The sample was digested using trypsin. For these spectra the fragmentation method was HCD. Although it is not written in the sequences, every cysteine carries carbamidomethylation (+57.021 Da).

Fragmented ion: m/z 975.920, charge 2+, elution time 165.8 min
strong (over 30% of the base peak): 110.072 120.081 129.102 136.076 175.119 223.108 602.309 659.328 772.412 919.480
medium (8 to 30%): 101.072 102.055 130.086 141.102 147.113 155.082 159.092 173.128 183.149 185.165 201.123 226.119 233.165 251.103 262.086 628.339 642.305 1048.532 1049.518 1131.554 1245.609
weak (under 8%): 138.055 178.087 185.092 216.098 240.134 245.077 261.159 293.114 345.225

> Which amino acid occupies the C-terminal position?
Arginine, i.e. R.

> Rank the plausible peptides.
{"SYEDFNM[Oxidation]EFLGPCGLR": "secure"}

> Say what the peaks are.
102.06 = E immonium, 120.08 = F immonium, 136.08 = Y immonium, 155.08 = GP internal, 175.12 = y1, 223.11 = a2, 233.17 = FL-CO internal, 245.08 = ED internal, 251.10 = b2, 261.16 = FL internal, 262.09 = NM[Oxidation] internal, 293.11 = YE internal, 345.23 = y3, 602.31 = y5, 642.31 = y6-NH3, 659.33 = y6, 772.41 = y7, 919.48 = y8, 1048.53 = y9, 1131.55 = y10-CH4SO, 1245.61 = y11-CH4SO

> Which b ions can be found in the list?
b2.